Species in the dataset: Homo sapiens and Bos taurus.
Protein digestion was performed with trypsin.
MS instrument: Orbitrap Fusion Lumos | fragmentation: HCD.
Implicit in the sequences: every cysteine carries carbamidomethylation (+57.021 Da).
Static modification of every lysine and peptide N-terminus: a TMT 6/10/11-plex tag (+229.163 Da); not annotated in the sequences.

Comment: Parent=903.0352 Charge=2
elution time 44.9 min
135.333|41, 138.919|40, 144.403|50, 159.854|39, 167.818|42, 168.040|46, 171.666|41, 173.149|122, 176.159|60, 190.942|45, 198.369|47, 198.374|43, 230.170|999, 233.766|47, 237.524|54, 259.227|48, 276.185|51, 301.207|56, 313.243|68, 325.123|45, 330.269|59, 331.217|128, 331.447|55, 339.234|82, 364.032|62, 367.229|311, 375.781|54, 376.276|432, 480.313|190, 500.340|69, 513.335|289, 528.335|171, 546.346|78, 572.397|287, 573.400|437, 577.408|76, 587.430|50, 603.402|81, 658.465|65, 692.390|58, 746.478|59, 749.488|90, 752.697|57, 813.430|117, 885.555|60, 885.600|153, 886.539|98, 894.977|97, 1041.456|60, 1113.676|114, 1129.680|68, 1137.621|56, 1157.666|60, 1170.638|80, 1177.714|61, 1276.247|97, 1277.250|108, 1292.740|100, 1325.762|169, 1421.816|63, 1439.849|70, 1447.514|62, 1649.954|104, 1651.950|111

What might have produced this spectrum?
HLPDKQDHK
Chance of being right: 99%

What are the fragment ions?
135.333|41 unassigned, 138.919|40 unassigned, 144.403|50 unassigned, 159.854|39 unassigned, 167.818|42 unassigned, 168.040|46 unassigned, 171.666|41 unassigned, 173.149|122 unassigned, 176.159|60 unassigned, 190.942|45 unassigned, 198.369|47 unassigned, 198.374|43 unassigned, 230.170|999 intact tag, 233.766|47 unassigned, 237.524|54 unassigned, 259.227|48 unassigned, 276.185|51 unassigned, 301.207|56 unassigned, 313.243|68 unassigned, 325.123|45 unassigned, 330.269|59 unassigned, 331.217|128 unassigned, 331.447|55 unassigned, 339.234|82 a1, 364.032|62 unassigned, 367.229|311 b1, 375.781|54 unassigned, 376.276|432 y1, 480.313|190 b2, 500.340|69 unassigned, 513.335|289 y2, 528.335|171 unassigned, 546.346|78 unassigned, 572.397|287 unassigned, 573.400|437 unassigned, 577.408|76 unassigned, 587.430|50 unassigned, 603.402|81 unassigned, 658.465|65 unassigned, 692.390|58 b4, 746.478|59 unassigned, 749.488|90 unassigned, 752.697|57 unassigned, 813.430|117 int PDKQD, 885.555|60 unassigned, 885.600|153 unassigned, 886.539|98 unassigned, 894.977|97 unassigned, 1041.456|60 unassigned, 1113.676|114 y5, 1129.680|68 unassigned, 1137.621|56 unassigned, 1157.666|60 unassigned, 1170.638|80 unassigned, 1177.714|61 b6, 1276.247|97 unassigned, 1277.250|108 unassigned, 1292.740|100 b7, 1325.762|169 y7, 1421.816|63 y8-NH3, 1439.849|70 unassigned, 1447.514|62 unassigned, 1649.954|104 unassigned, 1651.950|111 unassigned

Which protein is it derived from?
Leupaxin (LPXN, O60711, Homo sapiens), residues 117 to 125.

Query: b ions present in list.
b1, b2, b4, b6 and b7.

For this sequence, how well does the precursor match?
The calculated m/z equals 903.0355; accordingly, the error equals -0.3 ppm.

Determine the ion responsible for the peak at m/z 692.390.
Ion: b4. m/z: 692.390. Corresponds to the first 4 residues (HLPD), charge 1+.